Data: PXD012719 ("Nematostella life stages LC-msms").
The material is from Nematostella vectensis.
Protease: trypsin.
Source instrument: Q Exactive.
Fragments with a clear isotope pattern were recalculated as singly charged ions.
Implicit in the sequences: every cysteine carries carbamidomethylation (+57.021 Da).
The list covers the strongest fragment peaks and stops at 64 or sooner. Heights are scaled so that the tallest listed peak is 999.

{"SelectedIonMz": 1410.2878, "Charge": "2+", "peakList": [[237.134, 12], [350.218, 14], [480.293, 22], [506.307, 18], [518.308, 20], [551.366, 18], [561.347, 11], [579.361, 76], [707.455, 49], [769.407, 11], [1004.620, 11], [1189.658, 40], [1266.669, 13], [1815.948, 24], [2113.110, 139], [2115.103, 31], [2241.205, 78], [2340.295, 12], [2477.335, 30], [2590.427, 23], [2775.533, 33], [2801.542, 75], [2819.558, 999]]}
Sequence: TKLHVKPSISTFTLGQVNVHNPFVR
Certainty: 0.90
Other possibilities: nothing close
Formula: C129H207N37O34
Calculated monoisotopic mass: 2818.5606 Da
Backbone bonds with an ion: 9 of 24
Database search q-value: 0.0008
Source protein: Vitellogenin (NEMVEDRAFT_v1g205229, A7S177)
Precursor neutral mass: 2818.561 Da
Residues whose order the peaks leave open: T1-K2, P7-I9, S10-L14, G15-V19, H20-N21, P22-R25
Annotated peaks: internal-LHV = 350.218, b4 = 480.293, y4 = 518.308, a5 = 551.366, b5-H2O = 561.347, b5 = 579.361, b6 = 707.455, y6 = 769.407, b9 = 1004.620, y11 = 1266.669, y16 = 1815.948, y19 = 2113.110, y20 = 2241.205, y21 = 2340.295, y22 = 2477.335, y23 = 2590.427, parent = 2819.558